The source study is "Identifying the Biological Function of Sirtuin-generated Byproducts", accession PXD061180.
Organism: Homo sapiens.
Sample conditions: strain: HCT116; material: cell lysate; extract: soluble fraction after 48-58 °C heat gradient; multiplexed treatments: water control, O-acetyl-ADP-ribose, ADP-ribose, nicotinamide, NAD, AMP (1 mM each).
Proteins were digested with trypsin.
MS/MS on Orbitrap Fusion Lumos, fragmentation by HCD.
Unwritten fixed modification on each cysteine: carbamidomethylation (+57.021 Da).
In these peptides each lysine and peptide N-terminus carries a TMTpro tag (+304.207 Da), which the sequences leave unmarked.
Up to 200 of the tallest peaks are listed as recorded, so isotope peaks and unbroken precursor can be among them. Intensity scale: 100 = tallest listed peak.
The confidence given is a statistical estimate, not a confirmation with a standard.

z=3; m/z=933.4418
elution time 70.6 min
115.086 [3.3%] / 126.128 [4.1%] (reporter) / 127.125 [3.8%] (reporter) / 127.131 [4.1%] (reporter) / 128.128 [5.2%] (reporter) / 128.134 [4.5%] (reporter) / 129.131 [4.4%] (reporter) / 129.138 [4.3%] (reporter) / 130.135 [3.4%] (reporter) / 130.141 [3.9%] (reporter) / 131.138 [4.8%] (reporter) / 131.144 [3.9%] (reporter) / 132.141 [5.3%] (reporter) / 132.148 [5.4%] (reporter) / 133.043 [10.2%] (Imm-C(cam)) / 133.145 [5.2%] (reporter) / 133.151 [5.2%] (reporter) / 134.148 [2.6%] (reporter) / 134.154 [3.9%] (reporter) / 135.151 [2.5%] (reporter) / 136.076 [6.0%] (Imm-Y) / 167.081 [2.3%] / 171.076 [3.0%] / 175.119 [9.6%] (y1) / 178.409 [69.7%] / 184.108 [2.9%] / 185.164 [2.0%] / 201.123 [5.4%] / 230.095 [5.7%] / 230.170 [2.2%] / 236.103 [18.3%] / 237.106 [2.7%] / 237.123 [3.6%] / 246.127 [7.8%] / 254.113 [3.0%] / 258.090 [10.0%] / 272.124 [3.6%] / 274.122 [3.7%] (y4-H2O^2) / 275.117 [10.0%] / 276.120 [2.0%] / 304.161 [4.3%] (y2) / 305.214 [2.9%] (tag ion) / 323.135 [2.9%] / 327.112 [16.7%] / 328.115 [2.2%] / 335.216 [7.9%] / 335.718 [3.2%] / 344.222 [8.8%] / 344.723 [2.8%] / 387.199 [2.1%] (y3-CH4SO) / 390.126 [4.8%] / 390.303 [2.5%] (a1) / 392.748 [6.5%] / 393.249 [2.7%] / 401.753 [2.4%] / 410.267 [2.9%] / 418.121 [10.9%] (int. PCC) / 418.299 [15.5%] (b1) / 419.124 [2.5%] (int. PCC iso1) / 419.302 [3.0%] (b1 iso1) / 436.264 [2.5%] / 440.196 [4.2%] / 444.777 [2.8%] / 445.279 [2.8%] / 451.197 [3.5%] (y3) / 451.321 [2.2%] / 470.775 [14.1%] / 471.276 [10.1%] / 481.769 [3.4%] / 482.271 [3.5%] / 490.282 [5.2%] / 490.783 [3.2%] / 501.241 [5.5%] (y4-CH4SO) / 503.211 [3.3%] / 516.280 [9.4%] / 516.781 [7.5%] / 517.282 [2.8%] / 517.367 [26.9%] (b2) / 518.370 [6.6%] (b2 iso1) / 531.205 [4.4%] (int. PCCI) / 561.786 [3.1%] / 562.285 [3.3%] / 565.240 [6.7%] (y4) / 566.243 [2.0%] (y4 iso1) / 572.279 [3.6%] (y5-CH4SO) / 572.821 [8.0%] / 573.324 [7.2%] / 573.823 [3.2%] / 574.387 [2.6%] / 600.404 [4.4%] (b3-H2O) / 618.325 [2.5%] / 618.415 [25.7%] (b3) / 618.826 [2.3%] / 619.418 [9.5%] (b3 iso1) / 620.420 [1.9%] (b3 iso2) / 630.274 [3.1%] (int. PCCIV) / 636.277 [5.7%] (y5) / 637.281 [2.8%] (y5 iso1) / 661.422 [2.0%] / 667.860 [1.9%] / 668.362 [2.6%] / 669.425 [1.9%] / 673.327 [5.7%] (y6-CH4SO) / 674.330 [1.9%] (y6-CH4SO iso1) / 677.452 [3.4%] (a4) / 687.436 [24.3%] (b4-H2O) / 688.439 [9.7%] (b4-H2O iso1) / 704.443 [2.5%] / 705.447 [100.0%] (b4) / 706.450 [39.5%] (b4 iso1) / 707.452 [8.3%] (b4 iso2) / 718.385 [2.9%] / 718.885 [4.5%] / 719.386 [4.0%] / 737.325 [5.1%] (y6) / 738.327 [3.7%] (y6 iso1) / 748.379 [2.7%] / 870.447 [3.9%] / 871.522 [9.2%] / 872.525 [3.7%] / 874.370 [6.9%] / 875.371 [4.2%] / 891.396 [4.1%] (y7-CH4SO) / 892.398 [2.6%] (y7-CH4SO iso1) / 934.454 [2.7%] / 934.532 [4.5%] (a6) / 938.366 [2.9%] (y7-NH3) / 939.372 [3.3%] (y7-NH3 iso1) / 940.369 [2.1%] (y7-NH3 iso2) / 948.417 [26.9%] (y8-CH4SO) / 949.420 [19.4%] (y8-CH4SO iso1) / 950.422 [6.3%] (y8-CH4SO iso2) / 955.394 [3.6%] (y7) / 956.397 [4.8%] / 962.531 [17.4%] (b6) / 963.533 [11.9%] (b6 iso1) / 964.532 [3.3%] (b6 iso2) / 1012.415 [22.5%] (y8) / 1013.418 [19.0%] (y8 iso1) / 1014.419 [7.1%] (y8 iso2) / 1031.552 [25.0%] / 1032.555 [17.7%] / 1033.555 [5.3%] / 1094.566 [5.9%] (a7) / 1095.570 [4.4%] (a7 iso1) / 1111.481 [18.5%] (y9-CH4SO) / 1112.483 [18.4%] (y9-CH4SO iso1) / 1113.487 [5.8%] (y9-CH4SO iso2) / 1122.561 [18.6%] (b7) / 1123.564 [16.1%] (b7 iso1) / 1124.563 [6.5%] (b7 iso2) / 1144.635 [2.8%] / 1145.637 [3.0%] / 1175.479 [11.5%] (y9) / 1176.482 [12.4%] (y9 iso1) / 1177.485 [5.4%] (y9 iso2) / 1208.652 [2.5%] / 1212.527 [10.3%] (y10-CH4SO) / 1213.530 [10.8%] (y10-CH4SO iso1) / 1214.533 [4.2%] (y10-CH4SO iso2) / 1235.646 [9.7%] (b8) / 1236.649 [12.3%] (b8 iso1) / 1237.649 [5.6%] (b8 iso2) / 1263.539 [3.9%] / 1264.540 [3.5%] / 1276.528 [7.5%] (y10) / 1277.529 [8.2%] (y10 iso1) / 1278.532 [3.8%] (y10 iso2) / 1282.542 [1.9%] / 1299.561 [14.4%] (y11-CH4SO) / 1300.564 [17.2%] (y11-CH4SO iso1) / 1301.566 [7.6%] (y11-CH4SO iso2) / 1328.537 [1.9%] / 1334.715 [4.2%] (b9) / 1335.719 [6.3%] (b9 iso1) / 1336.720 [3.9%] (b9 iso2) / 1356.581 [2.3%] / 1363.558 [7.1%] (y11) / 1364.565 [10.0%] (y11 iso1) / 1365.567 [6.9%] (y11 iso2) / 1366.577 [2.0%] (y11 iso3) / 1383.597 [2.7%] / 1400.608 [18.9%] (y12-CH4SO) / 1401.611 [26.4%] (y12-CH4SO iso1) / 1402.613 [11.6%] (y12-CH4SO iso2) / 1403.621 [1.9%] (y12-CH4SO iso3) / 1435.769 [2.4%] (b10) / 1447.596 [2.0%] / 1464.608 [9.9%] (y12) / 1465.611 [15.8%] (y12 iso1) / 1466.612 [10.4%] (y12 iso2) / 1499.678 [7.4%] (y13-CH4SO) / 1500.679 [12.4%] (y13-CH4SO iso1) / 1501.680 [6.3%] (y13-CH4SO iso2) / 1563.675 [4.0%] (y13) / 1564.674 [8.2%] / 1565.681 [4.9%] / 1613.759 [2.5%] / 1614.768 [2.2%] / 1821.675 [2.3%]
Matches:
* LVTSPCCIVTSTYGW(+31.99)TANM(+15.99)ER: highly likely
PTMs: dioxidation on W15 and oxidation on M19 | Calculated mass: 2797.3046 Da | Share of listed intensity explained: 68% | Bond coverage: 19 of 20 | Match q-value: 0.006